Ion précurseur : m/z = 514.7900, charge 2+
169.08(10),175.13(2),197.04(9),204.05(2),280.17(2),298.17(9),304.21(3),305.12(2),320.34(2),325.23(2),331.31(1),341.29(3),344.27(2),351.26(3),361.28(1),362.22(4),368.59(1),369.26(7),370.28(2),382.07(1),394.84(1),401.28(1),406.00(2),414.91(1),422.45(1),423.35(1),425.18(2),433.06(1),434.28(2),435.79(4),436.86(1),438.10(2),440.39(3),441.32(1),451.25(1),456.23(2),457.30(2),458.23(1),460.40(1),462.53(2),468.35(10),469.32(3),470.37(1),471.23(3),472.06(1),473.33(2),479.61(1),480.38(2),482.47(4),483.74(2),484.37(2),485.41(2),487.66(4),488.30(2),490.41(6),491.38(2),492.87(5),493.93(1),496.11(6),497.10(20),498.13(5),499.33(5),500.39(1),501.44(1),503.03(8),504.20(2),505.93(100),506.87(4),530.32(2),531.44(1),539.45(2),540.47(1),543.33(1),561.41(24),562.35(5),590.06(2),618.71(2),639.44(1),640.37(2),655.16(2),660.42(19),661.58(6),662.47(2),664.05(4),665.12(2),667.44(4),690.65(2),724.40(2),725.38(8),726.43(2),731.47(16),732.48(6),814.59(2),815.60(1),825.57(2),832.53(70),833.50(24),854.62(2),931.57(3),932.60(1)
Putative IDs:
1) PVTAVAQGTGK (99%)
Modified residues: none | Calculated mass: 1027.5662 Da
Annotation: y4 = 362.22, y5 = 490.41, y6 = 561.41, y7 = 660.42, y8 = 731.47, y9 = 832.53, y10 = 931.57, b2 = 197.04, b3 = 298.17, b4 = 369.26, b5 = 468.35, b6 = 539.45, b7 = 667.44, y4-18 = 344.27, b4-18 = 351.26, a2 = 169.08, a4 = 341.29, prec-18^2 = 505.93, b4 M+1 = 370.28, b5 M+1 = 469.32, y5 M+1 = 491.38, y6 M+1 = 562.35, y7 M+1 = 661.58, y8 M+1 = 732.48, y9 M+1 = 833.50, y10 M+1 = 932.60

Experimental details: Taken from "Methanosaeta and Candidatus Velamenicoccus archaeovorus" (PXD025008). The sample: run type: fraction series; organism: Methanosaeta and Candidatus Velamenicoccus archaeovorus (enrichment culture); material: cells; medium: methanogenic medium with limonene as carbon source; extract: 10 000 S pellet (10kS cells); fraction: gel slice 01. The protease here was trypsin. How were the spectra acquired? On LTQ Orbitrap Velos, using CID. Expect fragment mass errors of up to 0.5 m/z.